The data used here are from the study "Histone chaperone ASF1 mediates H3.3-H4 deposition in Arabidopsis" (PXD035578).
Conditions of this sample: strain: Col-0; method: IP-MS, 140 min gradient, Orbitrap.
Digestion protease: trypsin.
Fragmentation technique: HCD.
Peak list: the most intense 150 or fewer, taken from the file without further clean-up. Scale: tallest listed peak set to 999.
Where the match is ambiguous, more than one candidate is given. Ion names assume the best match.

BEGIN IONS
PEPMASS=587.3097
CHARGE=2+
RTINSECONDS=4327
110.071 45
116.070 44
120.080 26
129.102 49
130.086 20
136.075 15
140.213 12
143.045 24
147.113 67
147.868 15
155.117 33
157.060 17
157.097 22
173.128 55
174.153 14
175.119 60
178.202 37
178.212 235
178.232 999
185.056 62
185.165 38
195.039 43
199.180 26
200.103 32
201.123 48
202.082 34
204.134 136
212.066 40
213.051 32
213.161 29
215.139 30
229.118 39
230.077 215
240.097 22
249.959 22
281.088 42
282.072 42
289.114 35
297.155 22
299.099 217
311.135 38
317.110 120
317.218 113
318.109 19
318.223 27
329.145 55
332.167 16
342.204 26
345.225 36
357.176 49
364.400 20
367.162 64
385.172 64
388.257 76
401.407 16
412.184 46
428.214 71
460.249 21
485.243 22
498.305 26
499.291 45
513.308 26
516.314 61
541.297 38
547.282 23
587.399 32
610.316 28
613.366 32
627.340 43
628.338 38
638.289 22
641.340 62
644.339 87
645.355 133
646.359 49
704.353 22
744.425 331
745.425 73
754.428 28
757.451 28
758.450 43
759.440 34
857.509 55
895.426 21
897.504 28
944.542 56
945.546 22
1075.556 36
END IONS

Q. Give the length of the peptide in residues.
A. Residue count: 11.

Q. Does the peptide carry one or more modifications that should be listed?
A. No modification to report.

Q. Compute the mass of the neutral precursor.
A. Mass (neutral) 1172.605 Da, computed as (m/z − 1.00728) × 2.

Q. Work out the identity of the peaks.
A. 147.11 -> y1, 204.13 -> y2, 317.22 -> y3, 388.26 -> y4, 516.31 -> y5, 645.36 -> y6, 744.43 -> y7, 857.51 -> y8, 944.54 -> y9, 230.08 -> b2, 317.11 -> b3, 129.10 -> y1-18, 130.09 -> y1-17, 499.29 -> y5-17, 627.34 -> y6-18, 212.07 -> b2-18, 213.05 -> b2-17, 299.10 -> b3-18, 412.18 -> b4-18, 202.08 -> a2, 289.11 -> a3, 311.14 -> internal EQA-18, 329.15 -> internal EQA, 342.20 -> internal IVE, 357.18 -> internal VEQ, 428.21 -> internal VEQA, 318.22 -> y3 iso1, 646.36 -> y6 iso1, 745.43 -> y7 iso1, 945.55 -> y9 iso1

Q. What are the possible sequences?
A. DNSIVEQALGK
Assignment confidence: confident

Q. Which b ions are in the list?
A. b2 and b3.

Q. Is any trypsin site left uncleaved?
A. Zero.

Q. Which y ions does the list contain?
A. y1, y2, y3, y4, y5, y6, y7, y8 and y9.